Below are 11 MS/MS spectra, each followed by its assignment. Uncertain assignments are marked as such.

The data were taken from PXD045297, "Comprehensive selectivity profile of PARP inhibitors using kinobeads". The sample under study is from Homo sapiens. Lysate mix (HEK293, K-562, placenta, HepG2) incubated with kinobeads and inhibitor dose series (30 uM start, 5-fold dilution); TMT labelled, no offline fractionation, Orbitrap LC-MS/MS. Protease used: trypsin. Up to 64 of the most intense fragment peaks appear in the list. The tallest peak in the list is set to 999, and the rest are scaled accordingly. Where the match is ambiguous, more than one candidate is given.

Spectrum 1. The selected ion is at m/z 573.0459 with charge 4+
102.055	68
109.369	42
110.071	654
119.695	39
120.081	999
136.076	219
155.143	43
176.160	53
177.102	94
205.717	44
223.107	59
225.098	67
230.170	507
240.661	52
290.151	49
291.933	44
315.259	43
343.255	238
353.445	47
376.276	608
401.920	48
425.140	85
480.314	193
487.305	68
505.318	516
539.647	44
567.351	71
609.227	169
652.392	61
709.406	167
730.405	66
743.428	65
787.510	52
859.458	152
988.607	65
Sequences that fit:
1. [+229.1629]-LHSYEPSHDGDLGFEK[+229.1629] [99%]
Modifications: a TMT 6/10/11-plex tag on the N-terminus and a TMT 6/10/11-plex tag on K16 | Mass error: +2.9 ppm | Matched intensity: 86% | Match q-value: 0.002 | Specificity: one end was not made by the enzyme | Residues the ladder does not order: P6-L12
Annotation: y1 at 376.276 | y2 at 505.318 | y3 at 652.392 | y4 at 709.406 | b1 at 343.255 | b2 at 480.314 | b2²⁺ at 240.661 | b3 at 567.351 | b4 at 730.405 | b5 at 859.458 | y2-H2O at 487.305 | a1 at 315.259 | internal HS at 225.098 | internal HDGD at 425.140 | internal PSHDGD at 609.227 | imm E at 102.055 | imm H at 110.071 | imm F at 120.081 | imm Y at 136.076 | cleaved tag at 230.170

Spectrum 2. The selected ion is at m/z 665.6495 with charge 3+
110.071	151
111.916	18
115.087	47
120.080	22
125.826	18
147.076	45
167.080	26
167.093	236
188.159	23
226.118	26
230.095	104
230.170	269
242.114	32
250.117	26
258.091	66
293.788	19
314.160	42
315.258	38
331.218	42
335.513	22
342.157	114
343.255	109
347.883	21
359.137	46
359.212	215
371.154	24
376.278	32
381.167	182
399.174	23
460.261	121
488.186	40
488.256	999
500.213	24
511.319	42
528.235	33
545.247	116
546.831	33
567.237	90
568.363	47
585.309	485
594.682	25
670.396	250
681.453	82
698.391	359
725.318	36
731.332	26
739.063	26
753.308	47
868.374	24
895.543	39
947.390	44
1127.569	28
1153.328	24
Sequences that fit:
1. [+229.1629]-EEPIPC[+57.0215]TAHWH[+57.0215]FGQ [70%]
Annotation: y1 at 147.076 | y4 at 545.247 | y5 at 731.332 | y6 at 868.374 | b1 at 359.212 | b2 at 488.256 | b3 at 585.309 | b4 at 698.391 | b8 at 1127.569 | a1 at 331.218 | a2 at 460.261 | a4 at 670.396 | internal PC[+57.0215]-CO at 230.095 | internal PC[+57.0215] at 258.091 | internal H[+57.0215]F-CO at 314.160 | internal H[+57.0215]F at 342.157 | internal PC[+57.0215]T at 359.137 | internal WH[+57.0215] at 381.167 | internal WH[+57.0215]F at 528.235 | internal PC[+57.0215]TAH at 567.237 | imm H at 110.071 | imm F at 120.080 | cleaved tag at 230.170

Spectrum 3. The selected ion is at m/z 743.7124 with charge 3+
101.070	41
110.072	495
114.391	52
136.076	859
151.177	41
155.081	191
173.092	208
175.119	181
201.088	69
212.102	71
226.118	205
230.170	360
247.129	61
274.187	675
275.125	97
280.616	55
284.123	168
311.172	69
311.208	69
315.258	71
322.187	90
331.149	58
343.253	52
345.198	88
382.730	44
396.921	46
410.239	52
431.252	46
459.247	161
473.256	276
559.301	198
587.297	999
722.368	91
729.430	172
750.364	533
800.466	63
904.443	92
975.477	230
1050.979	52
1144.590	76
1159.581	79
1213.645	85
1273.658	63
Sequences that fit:
1. [+229.1629]-LNQARSMSGHPEAAQM[+15.9949]VR isolated at M+1 [35%]
Annotation: y1 at 175.119 | y2 at 274.187 | b1 at 343.253 | b8²⁺ at 559.301 | b15²⁺ at 904.443 | a1 at 315.258 | imm Q at 101.070 | imm H at 110.072 | cleaved tag at 230.170

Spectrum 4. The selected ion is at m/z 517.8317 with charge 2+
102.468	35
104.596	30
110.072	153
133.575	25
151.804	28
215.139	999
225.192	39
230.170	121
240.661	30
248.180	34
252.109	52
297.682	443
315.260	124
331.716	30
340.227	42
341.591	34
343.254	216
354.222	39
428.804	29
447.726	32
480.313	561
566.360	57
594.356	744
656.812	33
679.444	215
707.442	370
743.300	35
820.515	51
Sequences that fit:
1. [+229.1629]-IHNLIPV [95%]
Modifications: a TMT 6/10/11-plex tag on the N-terminus | Mass error: +0.1 ppm | Matched intensity: 79% | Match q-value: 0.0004 | Specificity: one end was not made by the enzyme | Residues the ladder does not order: P6-V7
Annotation: y2 at 215.139 | b1 at 343.254 | b2 at 480.313 | b3 at 594.356 | b4 at 707.442 | b4²⁺ at 354.222 | a1 at 315.260 | a3 at 566.360 | a4 at 679.444 | internal HN at 252.109 | imm H at 110.072 | cleaved tag at 230.170

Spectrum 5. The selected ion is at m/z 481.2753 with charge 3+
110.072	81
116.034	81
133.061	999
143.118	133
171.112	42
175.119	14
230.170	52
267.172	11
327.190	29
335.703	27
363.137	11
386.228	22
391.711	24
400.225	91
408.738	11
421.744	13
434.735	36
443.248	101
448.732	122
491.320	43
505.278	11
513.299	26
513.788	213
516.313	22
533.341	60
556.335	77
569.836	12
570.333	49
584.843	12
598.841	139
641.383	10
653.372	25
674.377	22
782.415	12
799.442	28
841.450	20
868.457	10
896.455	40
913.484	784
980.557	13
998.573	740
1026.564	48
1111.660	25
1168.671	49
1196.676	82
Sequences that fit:
1. [+229.1629]-FRHENIIGIN [99%]
Modifications: a TMT 6/10/11-plex tag on the N-terminus | Mass error: +0.0 ppm | Matched intensity: 88% | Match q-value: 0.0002 | Specificity: one end was not made by the enzyme | Residues the ladder does not order: F1-R2
Annotation: y1 at 133.061 | b2 at 533.341 | b2²⁺ at 267.172 | b3²⁺ at 335.703 | b4 at 799.442 | b4²⁺ at 400.225 | b5 at 913.484 | b6 at 1026.564 | b6²⁺ at 513.788 | b7²⁺ at 570.333 | b8 at 1196.676 | b8²⁺ at 598.841 | y1-NH3 at 116.034 | b2-NH3 at 516.313 | b3-NH3 at 653.372 | b3-NH3²⁺ at 327.190 | b4-NH3 at 782.415 | b4-NH3²⁺ at 391.711 | b5-NH3 at 896.455 | b5-NH3²⁺ at 448.732 | b6-NH3²⁺ at 505.278 | a6 at 998.573 | internal IG-CO at 143.118 | internal IG at 171.112 | imm H at 110.072 | cleaved tag at 230.170

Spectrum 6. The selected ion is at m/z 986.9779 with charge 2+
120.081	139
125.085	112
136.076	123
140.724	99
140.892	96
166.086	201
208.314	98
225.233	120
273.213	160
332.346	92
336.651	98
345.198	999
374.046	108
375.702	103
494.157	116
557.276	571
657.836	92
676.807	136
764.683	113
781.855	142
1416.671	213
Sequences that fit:
1. [+229.1629]-DPDERPTFEYIQSF [60%]
Annotation: y1 at 166.086 | y11 at 1416.671 | b1 at 345.198 | b3 at 557.276 | imm F at 120.081 | imm Y at 136.076

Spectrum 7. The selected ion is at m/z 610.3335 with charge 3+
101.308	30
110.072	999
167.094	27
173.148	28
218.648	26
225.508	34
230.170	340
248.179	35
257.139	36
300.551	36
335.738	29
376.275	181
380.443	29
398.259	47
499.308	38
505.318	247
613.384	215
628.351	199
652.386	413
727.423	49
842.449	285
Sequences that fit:
1. [+229.1629]-PATEVDPTHFEK[+229.1629] [99%]
Modifications: a TMT 6/10/11-plex tag on the N-terminus and a TMT 6/10/11-plex tag on K12 | Mass error: +0.8 ppm | Matched intensity: 84% | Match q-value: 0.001 | Residues the ladder does not order: P1-A2, P7-H9
Annotation: y1 at 376.275 | y2 at 505.318 | y3 at 652.386 | b2 at 398.259 | b3 at 499.308 | b4 at 628.351 | b5 at 727.423 | b6 at 842.449 | imm H at 110.072 | cleaved tag at 230.170

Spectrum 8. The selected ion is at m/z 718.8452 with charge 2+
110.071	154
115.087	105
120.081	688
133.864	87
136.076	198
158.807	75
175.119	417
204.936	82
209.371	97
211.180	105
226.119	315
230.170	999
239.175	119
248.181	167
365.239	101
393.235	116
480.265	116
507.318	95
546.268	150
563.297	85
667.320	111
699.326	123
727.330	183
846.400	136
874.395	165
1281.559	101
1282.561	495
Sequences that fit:
1. [+229.1629]-YSSC[+57.0215]FPQYR [99%]
Modifications: a TMT 6/10/11-plex tag on the N-terminus and carbamidomethylation on C4 | Mass error: +0.1 ppm | Matched intensity: 60% | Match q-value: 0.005 | Specificity: one end was not made by the enzyme | Residues the ladder does not order: S3-C4, P6-Y8
Annotation: y1 at 175.119 | y4 at 563.297 | b1 at 393.235 | b2 at 480.265 | b4 at 727.330 | b5 at 874.395 | y4-NH3 at 546.268 | a1 at 365.239 | a5 at 846.400 | imm F at 120.081 | imm Y at 136.076 | cleaved tag at 230.170

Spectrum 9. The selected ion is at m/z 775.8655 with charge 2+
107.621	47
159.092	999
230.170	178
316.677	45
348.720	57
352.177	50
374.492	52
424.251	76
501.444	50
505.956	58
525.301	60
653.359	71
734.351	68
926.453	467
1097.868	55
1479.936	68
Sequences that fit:
1. [+229.1629]-GHTQSADWWSF [60%]
Annotation: b2 at 424.251 | b3 at 525.301 | b4 at 653.359 | b7 at 926.453 | imm W at 159.092 | cleaved tag at 230.170

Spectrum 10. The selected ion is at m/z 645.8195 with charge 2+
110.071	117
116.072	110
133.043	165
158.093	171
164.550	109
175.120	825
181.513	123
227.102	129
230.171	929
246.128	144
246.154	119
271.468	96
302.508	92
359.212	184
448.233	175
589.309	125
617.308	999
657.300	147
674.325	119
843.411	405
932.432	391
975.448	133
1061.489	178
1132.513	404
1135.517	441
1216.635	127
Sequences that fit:
1. [+229.1629]-ESGNPEC[+57.0215]LR [95%]
Modifications: a TMT 6/10/11-plex tag on the N-terminus and carbamidomethylation on C7 | Mass error: +0.6 ppm | Matched intensity: 67% | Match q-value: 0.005 | Specificity: one end was not made by the enzyme | Residues the ladder does not order: S2-N4, P5-E6, C7-L8
Annotation: y1 at 175.120 | y3 at 448.233 | y5 at 674.325 | y8 at 932.432 | b1 at 359.212 | b4 at 617.308 | b6 at 843.411 | y1-NH3 at 158.093 | y5-NH3 at 657.300 | internal PE at 227.102 | imm C(cam) at 133.043 | cleaved tag at 230.171

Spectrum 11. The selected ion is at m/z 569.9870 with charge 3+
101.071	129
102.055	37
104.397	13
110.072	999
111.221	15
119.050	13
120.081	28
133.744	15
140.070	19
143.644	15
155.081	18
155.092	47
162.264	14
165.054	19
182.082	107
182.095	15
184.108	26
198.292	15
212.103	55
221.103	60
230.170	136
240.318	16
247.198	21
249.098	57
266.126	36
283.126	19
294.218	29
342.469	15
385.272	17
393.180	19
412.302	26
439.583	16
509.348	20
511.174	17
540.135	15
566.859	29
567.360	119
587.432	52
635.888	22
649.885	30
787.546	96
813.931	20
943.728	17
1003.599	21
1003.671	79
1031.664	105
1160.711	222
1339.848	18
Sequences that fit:
1. [+229.1629]-K[+229.1629]ISPFEHQTY [98%]
Modifications: a TMT 6/10/11-plex tag on the N-terminus and a TMT 6/10/11-plex tag on K1 | Mass error: -0.3 ppm | Matched intensity: 71% | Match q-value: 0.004 | Specificity: one end was not made by the enzyme | Residues the ladder does not order: I2-S3, P4-F5, H7-Q8
Annotation: y1 at 182.082 | y2 at 283.126 | b1 at 587.432 | b1²⁺ at 294.218 | b3 at 787.546 | b5 at 1031.664 | b6 at 1160.711 | y3-H2O at 393.180 | b3-H2O²⁺ at 385.272 | a5 at 1003.671 | internal HQ at 266.126 | imm Q at 101.071 | imm E at 102.055 | imm H at 110.072 | imm F at 120.081 | cleaved tag at 230.170